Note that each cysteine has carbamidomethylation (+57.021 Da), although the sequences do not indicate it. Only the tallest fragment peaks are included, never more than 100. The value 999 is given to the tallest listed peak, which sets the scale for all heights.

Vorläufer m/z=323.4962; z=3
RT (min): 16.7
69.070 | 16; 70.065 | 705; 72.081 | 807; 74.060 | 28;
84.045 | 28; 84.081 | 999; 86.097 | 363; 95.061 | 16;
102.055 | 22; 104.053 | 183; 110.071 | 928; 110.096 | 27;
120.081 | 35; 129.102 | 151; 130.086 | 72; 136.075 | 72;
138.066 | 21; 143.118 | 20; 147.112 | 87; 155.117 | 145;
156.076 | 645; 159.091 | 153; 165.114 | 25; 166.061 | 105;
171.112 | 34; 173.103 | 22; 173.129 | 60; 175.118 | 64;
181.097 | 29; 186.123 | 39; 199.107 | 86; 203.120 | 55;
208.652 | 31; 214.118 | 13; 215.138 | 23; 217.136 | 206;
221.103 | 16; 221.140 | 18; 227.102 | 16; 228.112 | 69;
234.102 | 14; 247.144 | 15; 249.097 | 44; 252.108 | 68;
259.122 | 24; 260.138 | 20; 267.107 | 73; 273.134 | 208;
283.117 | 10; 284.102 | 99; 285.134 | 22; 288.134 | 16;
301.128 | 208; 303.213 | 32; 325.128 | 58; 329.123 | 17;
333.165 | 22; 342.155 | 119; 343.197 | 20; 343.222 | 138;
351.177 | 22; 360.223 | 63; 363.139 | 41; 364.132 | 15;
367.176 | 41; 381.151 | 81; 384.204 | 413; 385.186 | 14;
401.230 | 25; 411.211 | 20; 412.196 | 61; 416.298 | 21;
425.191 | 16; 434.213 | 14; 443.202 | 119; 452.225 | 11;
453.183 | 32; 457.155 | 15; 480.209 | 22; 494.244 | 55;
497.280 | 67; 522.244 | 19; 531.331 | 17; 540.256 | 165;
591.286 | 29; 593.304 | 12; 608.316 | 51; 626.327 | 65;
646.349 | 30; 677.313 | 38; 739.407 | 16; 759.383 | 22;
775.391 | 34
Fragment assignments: 156.076 = y(1); 342.155 = y(2); 443.202 = y(3); 540.256 = y(4); 677.313 = y(5); 138.066 = y(1)-H2O; 425.191 = y(3)-H2O; 522.244 = y(4)-H2O; 411.211 = b(3)-H2O; 412.196 = b(3)-NH3; 401.230 = a(3); 367.176 = int. PTW-H2O; 385.186 = int. PTW; 70.065 = Imm-P; 74.060 = Imm-T; 84.081 = Imm-K-NH3; 110.071 = Imm-H; 136.075 = Imm-Y; 159.091 = Imm-W
Call: KYHPTWH, probability 99%
Molecular formula: C47H61N13O10 | Error: +0.3 ppm | Backbone bonds with an ion: 5 of 6 | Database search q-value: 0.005 | From protein: Dynein light chain (DLC, Q94758) | Residues: 49-55 | Organism: Schistosoma mansoni | Termini: one end was not made by the enzyme | Order not shown by the fragments: K1-Y2

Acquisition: Taxonomy: Schistosoma mansoni. Digestion enzyme: trypsin.